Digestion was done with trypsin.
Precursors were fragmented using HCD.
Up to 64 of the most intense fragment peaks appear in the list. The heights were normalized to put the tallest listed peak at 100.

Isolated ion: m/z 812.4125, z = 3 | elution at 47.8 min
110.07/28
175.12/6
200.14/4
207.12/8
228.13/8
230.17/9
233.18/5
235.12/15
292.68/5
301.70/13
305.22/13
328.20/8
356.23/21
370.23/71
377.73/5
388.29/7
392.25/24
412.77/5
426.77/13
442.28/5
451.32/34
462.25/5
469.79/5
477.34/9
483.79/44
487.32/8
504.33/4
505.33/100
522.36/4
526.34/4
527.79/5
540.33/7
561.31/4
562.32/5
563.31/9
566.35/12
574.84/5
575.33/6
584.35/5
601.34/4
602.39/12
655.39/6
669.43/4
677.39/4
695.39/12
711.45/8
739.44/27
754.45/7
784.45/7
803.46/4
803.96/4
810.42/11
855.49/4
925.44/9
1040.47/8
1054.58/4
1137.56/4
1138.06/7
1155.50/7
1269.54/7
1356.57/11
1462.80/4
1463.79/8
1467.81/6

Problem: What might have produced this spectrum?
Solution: {"[TMTpro]-SIPHINLSNDDDDEDK[TMTpro]": "99%"}

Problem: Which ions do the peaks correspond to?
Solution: y1 = 451.32; y2 = 566.35; y3 = 695.39; y4 = 810.42; y5 = 925.44; y6 = 1040.47; y7 = 1155.50; y8 = 1269.54; y9 = 1356.57; b1 = 392.25; b2 = 505.33; b3 = 602.39; b4 = 739.44; b4++ = 370.23; b5++ = 426.77; b6++ = 483.79; b7++ = 540.33; y3-H2O = 677.39; b2-H2O = 487.32; b8-H2O++ = 574.84; b8-NH3++ = 575.33; a2 = 477.34; a4 = 711.45; internal IN-CO = 200.14; internal PH-CO = 207.12; internal IN = 228.13; internal PH = 235.12; internal PHIN = 462.25; imm(H) = 110.07; intact tag = 305.22

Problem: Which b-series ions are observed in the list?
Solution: b1, b2, b3, b4, b5, b6 and b7.

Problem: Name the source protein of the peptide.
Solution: Lymphokine-activated killer T-cell-originated protein kinase (PBK, Q96KB5), residues 244 to 259.